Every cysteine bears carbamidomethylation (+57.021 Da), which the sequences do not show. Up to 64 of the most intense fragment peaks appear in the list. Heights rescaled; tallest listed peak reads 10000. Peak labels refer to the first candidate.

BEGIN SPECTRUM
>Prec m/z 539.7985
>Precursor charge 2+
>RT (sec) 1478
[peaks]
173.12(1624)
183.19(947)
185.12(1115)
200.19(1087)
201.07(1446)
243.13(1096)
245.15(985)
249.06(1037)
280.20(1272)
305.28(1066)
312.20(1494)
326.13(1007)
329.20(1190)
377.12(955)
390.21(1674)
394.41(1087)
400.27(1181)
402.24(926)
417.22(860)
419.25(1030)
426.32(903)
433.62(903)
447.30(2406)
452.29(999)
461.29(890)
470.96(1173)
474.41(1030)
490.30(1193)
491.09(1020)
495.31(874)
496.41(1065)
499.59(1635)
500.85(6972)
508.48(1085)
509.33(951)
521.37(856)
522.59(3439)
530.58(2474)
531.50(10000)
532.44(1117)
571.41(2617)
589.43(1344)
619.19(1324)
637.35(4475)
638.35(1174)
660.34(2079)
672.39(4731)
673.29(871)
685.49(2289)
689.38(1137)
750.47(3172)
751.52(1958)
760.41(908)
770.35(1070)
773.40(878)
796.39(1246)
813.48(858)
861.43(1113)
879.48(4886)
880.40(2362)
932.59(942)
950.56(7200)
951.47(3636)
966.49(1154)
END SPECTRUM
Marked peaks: b2-NH3 183.19, b2 200.19, y3 305.28, b3-NH3 312.20, b3 329.20, y4-NH3 402.24, y4 419.25, y5 490.30, b5-H2O 571.41, b5 589.43, y6 637.35, y6 isotope 638.35, b6 660.34, y7 750.47, y7 isotope 751.52, b8-H2O 813.48, y8-H2O 861.43, y8 879.48, y8 isotope 880.40, b9 932.59, y9 950.56, y9 isotope 951.47
Peptide call: KAEIFANGTK
Probability: 0.99
PTMs: none; Elemental formula: C48H79N13O15; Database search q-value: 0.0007; Order taken from the database: G8-T9

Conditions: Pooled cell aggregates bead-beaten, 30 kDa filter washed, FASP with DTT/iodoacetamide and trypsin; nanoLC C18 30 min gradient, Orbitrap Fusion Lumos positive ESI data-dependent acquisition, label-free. Sample conditions: organism: enrichment culture (Acetobacterium wieringae and Comamonas sp.); material: cells; medium: H2/bicarbonate minimal medium; treatment: isoprene; time: 10 days. The digest was prepared with trypsin. Acquired on Orbitrap Fusion Lumos with HCD. MS2 resolution: low (0.5 m/z tolerance).